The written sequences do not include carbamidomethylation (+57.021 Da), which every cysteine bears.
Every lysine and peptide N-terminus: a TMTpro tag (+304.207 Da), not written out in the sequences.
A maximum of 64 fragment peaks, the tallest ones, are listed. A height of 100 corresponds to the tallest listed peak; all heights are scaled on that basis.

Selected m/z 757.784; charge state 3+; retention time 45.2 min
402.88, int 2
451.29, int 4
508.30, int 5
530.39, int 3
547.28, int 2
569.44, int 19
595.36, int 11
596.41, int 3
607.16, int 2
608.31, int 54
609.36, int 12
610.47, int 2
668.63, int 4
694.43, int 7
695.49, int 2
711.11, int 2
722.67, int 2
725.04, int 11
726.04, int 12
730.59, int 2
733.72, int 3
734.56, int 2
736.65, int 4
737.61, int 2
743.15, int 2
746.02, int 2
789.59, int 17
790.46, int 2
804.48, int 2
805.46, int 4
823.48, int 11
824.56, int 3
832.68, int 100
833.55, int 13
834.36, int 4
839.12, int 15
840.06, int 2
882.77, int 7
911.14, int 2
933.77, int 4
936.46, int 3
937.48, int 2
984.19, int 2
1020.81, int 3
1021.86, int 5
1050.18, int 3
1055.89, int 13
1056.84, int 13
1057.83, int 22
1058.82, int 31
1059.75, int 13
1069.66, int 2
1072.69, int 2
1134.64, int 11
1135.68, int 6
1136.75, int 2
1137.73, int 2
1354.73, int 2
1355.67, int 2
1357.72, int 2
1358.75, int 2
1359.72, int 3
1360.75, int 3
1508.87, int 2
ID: TSDPKPTIEVSGK [99%]
Mods: only the fixed ones
Formula: C82[13C]21H174N18[15N]6O31
Theoretical neutral mass: 2270.3303 Da
Bonds covered: 9 of 12
Order not shown by the fragments: S2-D3, P4-K5, P6-T7
What each peak is: y1+ (451.29), y2+ (508.30), y3+ (595.36), y4+ (694.43), y5+ (823.48), y6+ (936.46), y8+ (1134.64), y10++ (832.68), y12++ (933.77), b3+ (608.31), b5++ (569.44), b7++ (668.63), b8++ (725.04), b9++ (789.59), b10++ (839.12), b11++ (882.77), b12++ (911.14), y5-H2O+ (805.46), y3+ iso1 (596.41), b3+ iso1 (609.36), y4+ iso1 (695.49), y5+ iso1 (824.56), y6+ iso1 (937.48), y8+ iso1 (1135.68)

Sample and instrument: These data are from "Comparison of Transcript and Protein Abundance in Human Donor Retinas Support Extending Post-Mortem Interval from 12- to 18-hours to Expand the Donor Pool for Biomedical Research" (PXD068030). The sample under study is from Homo sapiens. Experimental condition: material: retina (macular punch inferior to fovea); mixed in multiplex: post-mortem interval 12 h and 18 h, 7 donors; fraction: high pH fraction 24% acetonitrile. The digestion used trypsin. Spectra were acquired by CID fragmentation; the instrument was Orbitrap Eclipse. Fragment m/z values are accurate only to about 0.5.